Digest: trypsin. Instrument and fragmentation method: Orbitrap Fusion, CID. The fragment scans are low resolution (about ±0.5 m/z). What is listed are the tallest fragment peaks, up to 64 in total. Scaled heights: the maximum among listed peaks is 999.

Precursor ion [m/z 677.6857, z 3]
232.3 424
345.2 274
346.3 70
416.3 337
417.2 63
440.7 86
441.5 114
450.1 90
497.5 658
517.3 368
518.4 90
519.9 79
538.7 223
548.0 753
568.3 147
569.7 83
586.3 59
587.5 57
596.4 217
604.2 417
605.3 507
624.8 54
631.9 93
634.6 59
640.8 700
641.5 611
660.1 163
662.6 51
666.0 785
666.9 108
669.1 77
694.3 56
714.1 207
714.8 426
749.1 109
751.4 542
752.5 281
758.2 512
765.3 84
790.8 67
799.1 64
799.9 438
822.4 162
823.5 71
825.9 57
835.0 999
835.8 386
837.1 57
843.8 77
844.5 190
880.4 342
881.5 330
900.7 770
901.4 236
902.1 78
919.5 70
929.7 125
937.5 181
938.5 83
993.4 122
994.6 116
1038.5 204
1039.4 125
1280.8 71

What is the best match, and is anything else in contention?
(tmt)-GYPFADITDAFSTALGR (secure)

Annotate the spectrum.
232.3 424 y2
345.2 274 y3
346.3 70 none
416.3 337 y4
417.2 63 y4 M+1
440.7 86 b6++
441.5 114 none
450.1 90 b2
497.5 658 none
517.3 368 y5
518.4 90 y5 M+1
519.9 79 y10++
538.7 223 b8-H2O++
548.0 753 b8++
568.3 147 none
569.7 83 none
586.3 59 y6-H2O
587.5 57 none
596.4 217 b9-H2O++
604.2 417 y6
605.3 507 b9++
624.8 54 y12-H2O++
631.9 93 b10-H2O++
634.6 59 none
640.8 700 b10++
641.5 611 none
660.1 163 none
662.6 51 none
666.0 785 none
666.9 108 none
669.1 77 none
694.3 56 b4
714.1 207 none
714.8 426 b11++
749.1 109 b12-H2O++
751.4 542 y7
752.5 281 y7 M+1
758.2 512 b12++
765.3 84 b5
790.8 67 none
799.1 64 none
799.9 438 none
822.4 162 y8
823.5 71 y8 M+1
825.9 57 none
835.0 999 b14-H2O++
835.8 386 none
837.1 57 none
843.8 77 b14++
844.5 190 none
880.4 342 b6
881.5 330 none
900.7 770 b15++
901.4 236 none
902.1 78 none
919.5 70 y9-H2O
929.7 125 none
937.5 181 y9
938.5 83 y9 M+1
993.4 122 b7
994.6 116 none
1038.5 204 y10
1039.4 125 y10 M+1
1280.8 71 none

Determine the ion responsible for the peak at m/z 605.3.
That's b9++ at m/z 605.3, in other words the first 9 residues (GYPFADITD), charge 2+.

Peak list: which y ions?
y2, y3, y4, y5, y6, y7, y8, y9 and y10.

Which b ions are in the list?
b2, b4, b5, b6, b7, b8, b9, b10, b11, b12, b14 and b15.

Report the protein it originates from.
Phosphoenolpyruvate synthase (PAPYR_1266, A0ABQ8UWG6), residues 412 to 428.